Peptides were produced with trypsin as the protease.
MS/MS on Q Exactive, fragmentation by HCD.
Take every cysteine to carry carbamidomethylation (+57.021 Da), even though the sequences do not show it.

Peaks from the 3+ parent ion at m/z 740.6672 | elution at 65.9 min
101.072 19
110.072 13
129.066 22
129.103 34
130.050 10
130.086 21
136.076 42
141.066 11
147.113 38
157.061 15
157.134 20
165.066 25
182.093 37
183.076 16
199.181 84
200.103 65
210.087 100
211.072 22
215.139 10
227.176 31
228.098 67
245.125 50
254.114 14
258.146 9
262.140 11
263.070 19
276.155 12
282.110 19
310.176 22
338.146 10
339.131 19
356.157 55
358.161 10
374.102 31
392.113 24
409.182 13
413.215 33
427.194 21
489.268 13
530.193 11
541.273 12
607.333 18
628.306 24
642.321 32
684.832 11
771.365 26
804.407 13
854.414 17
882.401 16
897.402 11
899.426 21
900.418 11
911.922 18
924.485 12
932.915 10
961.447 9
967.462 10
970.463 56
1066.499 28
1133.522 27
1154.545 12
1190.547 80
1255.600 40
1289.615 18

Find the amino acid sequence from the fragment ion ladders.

The precursor at m/z 740.6672, charge 3+, has a neutral mass of 2218.980 Da.

y series, read from the C-terminus, starting from water plus a proton (19.018):
y1 147.113: +128.095 = K
y2 276.155: +129.042 = E
y3 413.215: +137.060 = H
y4 541.273: +128.058 = Q
y5 642.321: +101.048 = T
y6 771.365: +129.044 = E
y7 899.426: +128.061 = Q
y8 970.463: +71.037 = A
y9 1133.522: +163.059 = Y
y10 1190.547: +57.025 = G
y11 1289.615: +99.068 = V
From the end of the y ladder to the whole peptide (MH+): 930.37 = an open gap

b series (read from the N-terminus; start 1.007, a proton):
b1 157.061: +156.054 = N with the terminal +42.01
b2 228.098: +71.037 = A
b3 356.157: +128.059 = Q
b4 427.194: +71.037 = A

Between the cleavages of b 427.194 and y 1289.615, by the precursor mass: 504.19 = an open gap

Together the steps give [Acetyl]-NAQA(504.19 Da)VGYAQETQHEK, with each open stretch written as its mass.

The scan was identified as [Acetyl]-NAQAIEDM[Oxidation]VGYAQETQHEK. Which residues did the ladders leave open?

The gap of 504.19 is IEDM[Oxidation], calculated 504.189.
Its calculated mass is 2218.980 Da, and the precursor gives 2218.980.

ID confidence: strong
Interpreted peaks: 210.087 b2-18, 1190.547 y10, 228.098 b2, 200.103 a2, 970.463 y8, 356.157 b3, 136.076 Y immonium, 147.113 y1, 129.103 y1-18, 413.215 y3, 642.321 y5, 374.102 int(EDM[Oxidation]-18), 1133.522 y9, 771.365 y6, 392.113 int(EDM[Oxidation]), 129.066 a1, 211.072 b2-17, 427.194 b4, 130.086 y1-17, 899.426 y7, 263.070 int(DM[Oxidation]), 101.072 Q immonium, 339.131 b3-17, 1289.615 y11, 882.401 y7-17, 157.061 b1, 110.072 H immonium, 409.182 b4-18, 541.273 y4, 276.155 y2, 897.402 y15^2+, 338.146 b3-18, 358.161 int(IED), 932.915 y16^2+, 258.146 y2-18